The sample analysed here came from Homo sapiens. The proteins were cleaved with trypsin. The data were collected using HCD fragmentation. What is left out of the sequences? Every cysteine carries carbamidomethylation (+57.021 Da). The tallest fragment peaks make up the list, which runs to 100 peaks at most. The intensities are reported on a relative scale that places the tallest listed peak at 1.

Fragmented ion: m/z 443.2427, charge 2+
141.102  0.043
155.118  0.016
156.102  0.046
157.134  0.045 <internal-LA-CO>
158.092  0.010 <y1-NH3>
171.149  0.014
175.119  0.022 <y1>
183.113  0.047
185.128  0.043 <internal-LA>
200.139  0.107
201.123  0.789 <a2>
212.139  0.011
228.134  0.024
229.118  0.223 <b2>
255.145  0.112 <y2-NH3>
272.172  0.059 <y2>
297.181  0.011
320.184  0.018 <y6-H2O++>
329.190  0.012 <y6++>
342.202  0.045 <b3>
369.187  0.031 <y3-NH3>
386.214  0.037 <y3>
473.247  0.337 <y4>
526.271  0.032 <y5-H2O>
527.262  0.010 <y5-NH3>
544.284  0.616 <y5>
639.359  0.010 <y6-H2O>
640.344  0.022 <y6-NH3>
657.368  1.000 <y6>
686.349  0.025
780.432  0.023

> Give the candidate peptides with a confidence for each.
N[Deamidated]ILASNPR [99%]

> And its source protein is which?
Histone chaperone ASF1B (ASF1B, Q9NVP2), residues 138 to 145; it is shared, with other genes numbering 1.

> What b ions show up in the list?
b2 and b3.

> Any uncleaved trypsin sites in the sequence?
None present.

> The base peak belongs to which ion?
m/z 657.368 is labelled y6, which refers to the last 6 residues (LASNPR), charge 1+.